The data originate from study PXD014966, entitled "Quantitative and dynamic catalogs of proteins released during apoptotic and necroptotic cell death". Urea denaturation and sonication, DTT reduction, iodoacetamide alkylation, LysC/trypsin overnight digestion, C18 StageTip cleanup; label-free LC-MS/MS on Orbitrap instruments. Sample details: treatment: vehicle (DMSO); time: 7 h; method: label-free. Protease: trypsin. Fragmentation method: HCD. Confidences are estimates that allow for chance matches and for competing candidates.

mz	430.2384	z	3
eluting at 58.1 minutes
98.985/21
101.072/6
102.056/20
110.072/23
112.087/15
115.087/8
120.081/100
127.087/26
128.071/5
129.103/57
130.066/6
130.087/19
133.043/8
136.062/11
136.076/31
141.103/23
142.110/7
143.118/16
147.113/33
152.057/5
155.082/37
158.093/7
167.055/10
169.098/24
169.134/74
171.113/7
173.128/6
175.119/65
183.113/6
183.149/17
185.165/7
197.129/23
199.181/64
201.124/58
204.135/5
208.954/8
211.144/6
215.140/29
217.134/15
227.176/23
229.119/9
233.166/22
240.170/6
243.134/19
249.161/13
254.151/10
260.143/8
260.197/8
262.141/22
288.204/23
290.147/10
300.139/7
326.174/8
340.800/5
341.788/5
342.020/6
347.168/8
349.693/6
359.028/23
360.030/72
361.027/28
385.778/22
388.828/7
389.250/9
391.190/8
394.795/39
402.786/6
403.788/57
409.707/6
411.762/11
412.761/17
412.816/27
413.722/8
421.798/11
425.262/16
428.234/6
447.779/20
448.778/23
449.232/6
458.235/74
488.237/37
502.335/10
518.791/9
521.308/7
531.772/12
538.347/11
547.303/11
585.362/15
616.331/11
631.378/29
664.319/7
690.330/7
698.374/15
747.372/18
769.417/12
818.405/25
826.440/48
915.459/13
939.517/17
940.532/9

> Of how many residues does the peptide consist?
It has 11 residues.

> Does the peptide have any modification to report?
No reportable modification.

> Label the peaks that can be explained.
immonium E 102.056, immonium F 120.081, y1-H2O 129.103, y1-NH3 130.087, y1 147.113, a2 199.181, b2 227.176, y2 262.141, PAM internal 300.139, y7^2+ 409.707, PAMK internal 428.234, y8-H2O^2+ 449.232, y8^2+ 458.235, y4 488.237, y9^2+ 531.772, y5 616.331, y6 747.372, y7 818.405, y8 915.459

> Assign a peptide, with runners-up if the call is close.
LLFPAMKPEDK
Conf.: very high, 99%